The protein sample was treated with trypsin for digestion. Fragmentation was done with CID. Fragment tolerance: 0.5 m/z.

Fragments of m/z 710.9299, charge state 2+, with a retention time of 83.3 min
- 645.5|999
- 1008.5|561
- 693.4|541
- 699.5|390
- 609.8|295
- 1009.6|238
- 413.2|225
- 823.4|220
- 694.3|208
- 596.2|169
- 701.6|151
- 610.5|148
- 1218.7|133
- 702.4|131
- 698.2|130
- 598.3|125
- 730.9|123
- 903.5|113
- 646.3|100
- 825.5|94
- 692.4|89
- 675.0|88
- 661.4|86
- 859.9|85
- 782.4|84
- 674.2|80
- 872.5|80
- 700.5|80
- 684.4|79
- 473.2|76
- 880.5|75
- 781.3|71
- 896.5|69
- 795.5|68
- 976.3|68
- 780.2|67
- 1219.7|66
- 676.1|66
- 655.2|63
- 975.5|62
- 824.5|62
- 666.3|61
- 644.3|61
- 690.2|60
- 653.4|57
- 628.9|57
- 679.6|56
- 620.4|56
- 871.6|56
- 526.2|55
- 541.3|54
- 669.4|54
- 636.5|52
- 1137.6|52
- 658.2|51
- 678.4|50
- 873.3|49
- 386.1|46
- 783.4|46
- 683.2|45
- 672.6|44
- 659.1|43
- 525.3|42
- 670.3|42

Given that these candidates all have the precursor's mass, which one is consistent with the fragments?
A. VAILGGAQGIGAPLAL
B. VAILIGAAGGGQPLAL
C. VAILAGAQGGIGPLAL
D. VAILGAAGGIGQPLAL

The answer is D. In terms of matched b and y ions, the counts are 6 for A, 10 for B, 9 for C and 13 for D.

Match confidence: high
Matched peaks: 1008.5 [b(12)] | 693.4 [y(7)-18] | 1009.6 [b(12) iso1] | 413.2 [y(4)] | 823.4 [b(10)] | 694.3 [y(7)-18 iso1] | 1218.7 [b(14)] | 598.3 [y(6)] | 825.5 [y(9)] | 692.4 [b(9)-18] | 880.5 [b(11)] | 896.5 [y(10)] | 795.5 [a(10)] | 1219.7 [b(14) iso1] | 824.5 [b(10) iso1] | 653.4 [b(8)] | 541.3 [y(5)] | 1137.6 [y(13)] | 525.3 [b(6)]